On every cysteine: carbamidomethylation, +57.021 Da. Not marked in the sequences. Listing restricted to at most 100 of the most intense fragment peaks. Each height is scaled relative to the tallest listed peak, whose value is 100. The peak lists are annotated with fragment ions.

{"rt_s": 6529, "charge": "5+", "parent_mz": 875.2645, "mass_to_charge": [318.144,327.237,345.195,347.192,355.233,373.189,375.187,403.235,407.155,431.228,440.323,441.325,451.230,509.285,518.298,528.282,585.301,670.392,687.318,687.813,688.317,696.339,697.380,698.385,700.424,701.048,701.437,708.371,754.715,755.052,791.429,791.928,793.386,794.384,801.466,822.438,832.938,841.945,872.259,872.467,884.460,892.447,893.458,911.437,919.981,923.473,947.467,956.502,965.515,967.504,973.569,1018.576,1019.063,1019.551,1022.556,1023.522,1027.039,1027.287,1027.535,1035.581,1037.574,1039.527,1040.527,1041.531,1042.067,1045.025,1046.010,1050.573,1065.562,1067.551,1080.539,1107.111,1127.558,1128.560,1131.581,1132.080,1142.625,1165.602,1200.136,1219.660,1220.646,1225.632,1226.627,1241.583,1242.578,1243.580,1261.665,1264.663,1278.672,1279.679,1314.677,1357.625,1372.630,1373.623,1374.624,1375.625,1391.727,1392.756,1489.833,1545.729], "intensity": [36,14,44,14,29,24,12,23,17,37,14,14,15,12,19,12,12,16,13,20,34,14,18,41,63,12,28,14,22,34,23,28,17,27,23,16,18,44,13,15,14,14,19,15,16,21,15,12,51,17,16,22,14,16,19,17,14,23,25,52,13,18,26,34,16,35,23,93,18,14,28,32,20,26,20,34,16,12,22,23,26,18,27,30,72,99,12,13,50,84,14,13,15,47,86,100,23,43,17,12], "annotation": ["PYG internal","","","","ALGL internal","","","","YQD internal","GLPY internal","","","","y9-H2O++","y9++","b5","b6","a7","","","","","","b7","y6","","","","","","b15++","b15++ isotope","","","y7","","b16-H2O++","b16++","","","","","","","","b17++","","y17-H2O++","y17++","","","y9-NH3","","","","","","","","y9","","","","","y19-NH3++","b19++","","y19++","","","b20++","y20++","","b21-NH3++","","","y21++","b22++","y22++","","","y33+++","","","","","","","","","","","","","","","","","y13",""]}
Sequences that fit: {"PGLPYGLPTGRPEFVTYQDALGLGM[Oxidation]VHPMLIPHTPIEITK": "moderate", "PGLPYGLPTGRPEFVTYQDALGLGMVHPM[Oxidation]LIPHTPIEITK": "very weak"}
Positional isomers that this scan does not fully resolve.

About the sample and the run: Sample origin: Homo sapiens. Recorded for this sample: method: label-free. The peptides come from proteins digested with trypsin. Precursors were fragmented using HCD.